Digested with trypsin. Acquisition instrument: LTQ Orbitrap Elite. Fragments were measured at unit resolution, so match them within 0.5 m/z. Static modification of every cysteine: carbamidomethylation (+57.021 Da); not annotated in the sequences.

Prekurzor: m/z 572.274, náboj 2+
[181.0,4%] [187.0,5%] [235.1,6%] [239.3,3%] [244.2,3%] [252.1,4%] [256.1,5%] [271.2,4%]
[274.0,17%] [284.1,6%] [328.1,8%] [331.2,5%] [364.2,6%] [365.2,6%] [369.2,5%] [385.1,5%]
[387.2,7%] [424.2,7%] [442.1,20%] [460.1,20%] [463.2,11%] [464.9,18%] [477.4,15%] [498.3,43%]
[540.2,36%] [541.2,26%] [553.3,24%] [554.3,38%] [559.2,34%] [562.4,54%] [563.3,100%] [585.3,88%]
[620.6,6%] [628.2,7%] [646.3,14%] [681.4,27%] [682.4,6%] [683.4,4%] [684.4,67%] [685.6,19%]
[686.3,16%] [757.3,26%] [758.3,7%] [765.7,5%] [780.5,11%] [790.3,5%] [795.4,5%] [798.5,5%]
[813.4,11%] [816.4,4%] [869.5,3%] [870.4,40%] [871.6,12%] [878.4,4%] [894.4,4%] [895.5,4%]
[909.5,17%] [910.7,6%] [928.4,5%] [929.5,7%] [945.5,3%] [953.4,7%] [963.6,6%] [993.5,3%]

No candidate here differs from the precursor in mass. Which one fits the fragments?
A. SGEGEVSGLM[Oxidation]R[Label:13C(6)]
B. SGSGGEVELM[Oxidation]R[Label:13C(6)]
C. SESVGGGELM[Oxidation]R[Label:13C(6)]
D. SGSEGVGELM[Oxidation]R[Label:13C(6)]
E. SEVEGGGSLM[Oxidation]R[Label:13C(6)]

Select A (SGEGEVSGLM[Oxidation]R[Label:13C(6)]). Matches among the b and y ions: 14 for A, 5 for B, 6 for C, 4 for D and 6 for E.

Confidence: near certain, 99%
Fragment annotation: 181.0 [y1]; 256.1 [b3-H2O]; 274.0 [b3]; 328.1 [y2]; 331.2 [b4]; 424.2 [y3-NH3]; 442.1 [b5-H2O]; 460.1 [b5]; 498.3 [y4]; 559.2 [b6]; 563.3 [prec-H2O++]; 585.3 [y5]; 628.2 [b7-H2O]; 646.3 [b7]; 684.4 [y6]; 685.6 [y6 M+1]; 795.4 [y7-H2O]; 813.4 [y7]; 816.4 [b9]; 870.4 [y8]; 871.6 [y8 M+1]